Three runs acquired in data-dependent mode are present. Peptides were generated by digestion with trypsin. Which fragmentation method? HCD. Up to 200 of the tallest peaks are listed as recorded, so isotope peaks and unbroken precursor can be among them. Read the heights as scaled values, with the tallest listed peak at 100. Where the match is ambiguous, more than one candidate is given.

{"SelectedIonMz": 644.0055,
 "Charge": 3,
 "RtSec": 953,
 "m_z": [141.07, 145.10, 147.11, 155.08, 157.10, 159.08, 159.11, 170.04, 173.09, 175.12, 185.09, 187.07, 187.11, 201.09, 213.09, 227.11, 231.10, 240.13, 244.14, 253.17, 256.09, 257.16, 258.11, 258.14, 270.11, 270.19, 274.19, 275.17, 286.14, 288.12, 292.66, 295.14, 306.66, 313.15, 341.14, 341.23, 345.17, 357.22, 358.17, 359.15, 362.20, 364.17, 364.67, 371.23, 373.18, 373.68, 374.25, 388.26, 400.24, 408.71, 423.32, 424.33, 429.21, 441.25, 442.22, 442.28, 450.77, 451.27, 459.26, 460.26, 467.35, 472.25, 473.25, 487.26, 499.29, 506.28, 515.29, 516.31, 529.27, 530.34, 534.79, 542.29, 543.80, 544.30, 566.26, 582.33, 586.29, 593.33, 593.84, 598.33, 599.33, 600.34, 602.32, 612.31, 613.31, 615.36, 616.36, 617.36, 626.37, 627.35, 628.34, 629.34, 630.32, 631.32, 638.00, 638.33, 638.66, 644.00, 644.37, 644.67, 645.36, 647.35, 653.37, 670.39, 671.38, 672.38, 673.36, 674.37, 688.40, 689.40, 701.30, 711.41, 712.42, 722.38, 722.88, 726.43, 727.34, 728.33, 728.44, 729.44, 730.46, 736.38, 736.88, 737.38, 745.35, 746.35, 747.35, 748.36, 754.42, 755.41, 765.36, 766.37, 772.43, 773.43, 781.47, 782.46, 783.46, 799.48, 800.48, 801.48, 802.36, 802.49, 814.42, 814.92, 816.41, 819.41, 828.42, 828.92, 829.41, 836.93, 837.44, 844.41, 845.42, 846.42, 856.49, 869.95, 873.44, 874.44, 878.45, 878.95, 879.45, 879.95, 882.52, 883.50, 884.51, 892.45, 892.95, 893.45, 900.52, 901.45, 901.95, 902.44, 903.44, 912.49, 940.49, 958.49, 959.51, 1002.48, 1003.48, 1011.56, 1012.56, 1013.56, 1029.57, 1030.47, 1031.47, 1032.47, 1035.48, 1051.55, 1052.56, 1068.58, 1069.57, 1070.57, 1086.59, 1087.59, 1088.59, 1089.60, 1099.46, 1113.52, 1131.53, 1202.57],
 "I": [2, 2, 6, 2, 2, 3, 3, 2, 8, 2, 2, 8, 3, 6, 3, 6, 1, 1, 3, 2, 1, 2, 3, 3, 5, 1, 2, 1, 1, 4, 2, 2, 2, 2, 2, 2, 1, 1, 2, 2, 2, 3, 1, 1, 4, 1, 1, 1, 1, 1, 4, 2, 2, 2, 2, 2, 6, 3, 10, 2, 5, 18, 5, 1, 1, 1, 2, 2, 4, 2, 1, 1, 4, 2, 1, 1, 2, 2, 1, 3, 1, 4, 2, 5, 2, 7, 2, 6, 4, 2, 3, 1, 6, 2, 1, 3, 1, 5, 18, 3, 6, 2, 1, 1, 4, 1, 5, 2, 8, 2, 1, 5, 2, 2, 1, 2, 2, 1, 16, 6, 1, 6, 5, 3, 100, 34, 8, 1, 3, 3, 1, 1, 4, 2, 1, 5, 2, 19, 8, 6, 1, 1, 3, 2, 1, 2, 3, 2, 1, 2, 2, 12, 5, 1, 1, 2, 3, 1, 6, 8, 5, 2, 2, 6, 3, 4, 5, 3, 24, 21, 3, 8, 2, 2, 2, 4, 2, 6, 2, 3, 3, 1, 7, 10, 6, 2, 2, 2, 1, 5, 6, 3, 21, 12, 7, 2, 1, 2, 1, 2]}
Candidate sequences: {"SRLDGTDVGETALRPSQK": 0.99}
Mods: none | Chemical formula: C79H136N26O30 | Error: +1.6 ppm | Backbone bonds with an ion: 16 of 17
Labelled peaks: 141.07 is int. GT-H2O, 147.11 is y1, 157.10 is int. VG, 159.08 is int. GT, 173.09 is y3-NH3(2+), 185.09 is int. PS, 187.07 is int. GE, 213.09 is int. ET-H2O, 227.11 is b2-NH3, 231.10 is int. ET, 244.14 is b2, 257.16 is y2-H2O, 258.14 is y2-NH3, 270.11 is int. GET-H2O, 270.19 is int. RL, 275.17 is y2, 286.14 is int. LDG, 288.12 is int. GET, 295.14 is int. PSQ-H2O, 306.66 is b6-H2O(2+), 313.15 is int. PSQ, 341.23 is int. ALR, 345.17 is y3-NH3, 357.22 is b3, 362.20 is y3, 364.17 is b7-H2O(2+), 364.67 is b7-H2O(2+) M+1, 373.18 is b7(2+), 373.68 is b7(2+) M+1, 400.24 is y7(2+), 441.25 is y4-H2O, 442.22 is b9-H2O(2+), 450.77 is y8(2+), 459.26 is y4, 460.26 is y4 M+1, 472.25 is b4, 473.25 is b4 M+1, 506.28 is y9-H2O(2+), 515.29 is y9(2+), 529.27 is b5, 534.79 is y10-H2O(2+), 543.80 is y10(2+), 544.30 is y10(2+) M+1, 566.26 is b11(2+), 593.33 is y11(2+), 593.84 is y11(2+) M+1, 598.33 is y5-NH3, 599.33 is y5-NH3 M+1, 602.32 is a6, 612.31 is b6-H2O, 613.31 is b6-H2O M+1, 615.36 is y5, 616.36 is y5 M+1, 630.32 is b6, 631.32 is b6 M+1, 638.00 is parent-H2O(3+), 638.33 is parent-NH3(3+), 638.66 is parent-NH3(3+) M+1, 644.00 is parent(3+), 711.41 is y6-NH3, 712.42 is y6-NH3 M+1, 727.34 is b7-H2O, 728.44 is y6, 729.44 is y6 M+1, 736.38 is b14(2+), 736.88 is b14(2+) M+1, 737.38 is b14(2+) M+2, 745.35 is b7, 746.35 is b7 M+1, 747.35 is b7 M+2, 748.36 is b7 M+3, 781.47 is y7-H2O, 782.46 is y7-NH3, 783.46 is y7-NH3 M+1, 799.48 is y7, 800.48 is y7 M+1, 801.48 is y7 M+2, 802.49 is y7 M+3, 819.41 is b16-H2O(2+), 828.42 is b16(2+), 828.92 is b16(2+) M+1, 829.41 is b16(2+) M+2, 844.41 is b8, 845.42 is b8 M+1, 846.42 is b8 M+2, 882.52 is y8-H2O, 883.50 is y8-NH3, 884.51 is y8-NH3 M+1, 892.45 is b17(2+), 892.95 is b17(2+) M+1, 893.45 is b17(2+) M+2, 900.52 is y8, 1011.56 is y9-H2O, 1012.56 is y9-H2O M+1, 1013.56 is y9-H2O M+2, 1029.57 is y9, 1068.58 is y10-H2O, 1069.57 is y10-NH3, 1070.57 is y10-NH3 M+1, 1086.59 is y10, 1087.59 is y10 M+1, 1088.59 is y10 M+2, 1089.60 is y10 M+3, 1113.52 is b11-H2O, 1131.53 is b11, 1202.57 is b12